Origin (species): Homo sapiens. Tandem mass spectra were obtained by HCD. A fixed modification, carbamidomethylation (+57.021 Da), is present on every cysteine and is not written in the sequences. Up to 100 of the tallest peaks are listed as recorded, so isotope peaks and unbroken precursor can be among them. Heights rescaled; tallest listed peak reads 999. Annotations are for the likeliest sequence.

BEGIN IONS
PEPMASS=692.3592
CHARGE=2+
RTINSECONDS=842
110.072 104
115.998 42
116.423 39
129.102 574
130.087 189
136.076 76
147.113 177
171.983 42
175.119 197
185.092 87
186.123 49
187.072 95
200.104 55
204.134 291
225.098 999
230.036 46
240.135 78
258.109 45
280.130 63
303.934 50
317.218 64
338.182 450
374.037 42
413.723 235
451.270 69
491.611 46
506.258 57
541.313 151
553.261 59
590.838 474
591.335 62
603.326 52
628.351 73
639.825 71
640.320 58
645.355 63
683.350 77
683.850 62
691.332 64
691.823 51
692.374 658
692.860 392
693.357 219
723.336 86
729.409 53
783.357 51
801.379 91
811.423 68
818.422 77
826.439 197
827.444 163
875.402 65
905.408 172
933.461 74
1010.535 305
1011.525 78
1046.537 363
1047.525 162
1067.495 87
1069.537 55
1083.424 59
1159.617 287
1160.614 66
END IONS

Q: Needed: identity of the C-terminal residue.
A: That is lysine (K).

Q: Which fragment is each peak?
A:
147.113	y1
204.134	y2
317.218	y3
818.422	y7
933.461	y8
1046.537	y9
1159.617	y10
225.098	b2
338.182	b3
451.270	b4
1067.495	b9
129.102	y1-H2O
130.087	y1-NH3
186.123	y2-H2O
683.350	p-H2O++
110.072	H immonium
683.850	p-H2O++ 13C
1160.614	y10 13C

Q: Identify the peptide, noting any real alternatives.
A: SHIIDKEEDIGK
Confidence: 99%

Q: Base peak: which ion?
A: The signal at m/z 225.098 corresponds to b2, namely the first 2 residues (SH), charge 1+.

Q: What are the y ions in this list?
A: y1, y2, y3, y7, y8, y9 and y10.